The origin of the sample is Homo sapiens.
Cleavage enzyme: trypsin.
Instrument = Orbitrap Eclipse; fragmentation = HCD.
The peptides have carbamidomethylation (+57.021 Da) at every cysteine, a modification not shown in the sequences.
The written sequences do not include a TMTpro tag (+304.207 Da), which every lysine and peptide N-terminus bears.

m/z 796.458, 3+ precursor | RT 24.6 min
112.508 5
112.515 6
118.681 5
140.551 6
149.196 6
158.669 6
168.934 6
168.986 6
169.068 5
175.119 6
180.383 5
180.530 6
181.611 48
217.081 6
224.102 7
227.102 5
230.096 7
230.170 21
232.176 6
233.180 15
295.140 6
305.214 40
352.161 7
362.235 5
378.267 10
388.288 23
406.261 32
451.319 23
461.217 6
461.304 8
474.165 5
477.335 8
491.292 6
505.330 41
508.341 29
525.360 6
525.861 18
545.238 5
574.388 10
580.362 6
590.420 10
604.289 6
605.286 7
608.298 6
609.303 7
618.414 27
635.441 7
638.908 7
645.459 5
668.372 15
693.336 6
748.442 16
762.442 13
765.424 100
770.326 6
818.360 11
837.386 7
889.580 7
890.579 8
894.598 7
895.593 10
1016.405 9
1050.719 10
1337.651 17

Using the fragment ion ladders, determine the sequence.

For precursor m/z 796.458 and charge 3+: neutral mass 2386.352 Da.

y ladder as read from the C-terminus, with water plus a proton (19.018) as the base:
y1 451.319: +432.301 = K(+304.21)
y2 508.341: +57.022 = G
y3 668.372: +160.031 = C(+57.02)
y4 765.424: +97.052 = P
y? 1337.651: +572.227 = a stretch that the mass alone does not identify
From the last y ion to the whole peptide (MH+): 1049.71 = a stretch that the mass alone does not identify

The b ions, taken from the N-terminus, build up from a proton (1.007):
b1 406.261: +405.254 = T with the terminal +304.21
b2 505.330: +99.069 = V
b3 618.414: +113.084 = L/I
b4 1050.719: +432.305 = K(+304.21)

These singly charged ions give only part of the sequence: TVLK<gap 572.227>PCGK. Mass does not tell L from I, so L stands for either.

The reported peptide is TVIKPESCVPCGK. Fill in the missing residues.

572.227 Da is PESC(+57.02)V, whose residues add up to 572.226.
Its calculated mass is 2386.353 Da, and the precursor gives 2386.352.

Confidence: 99%
Fragment assignments:
* 765.424 = y4
* 505.330 = b2
* 305.214 = whole tag
* 406.261 = b1
* 508.341 = y2
* 618.414 = b3
* 451.319 = y1
* 525.861 = b4²⁺
* 1337.651 = y9
* 668.372 = y3
* 762.442 = b8²⁺
* 378.267 = a1
* 590.420 = a3
* 1050.719 = b4
* 574.388 = b5²⁺
* 477.335 = a2
* 638.908 = b6²⁺
* 217.081 = internal-ES
* 645.459 = internal-VIK
* 227.102 = internal-PE
* 474.165 = internal-PESC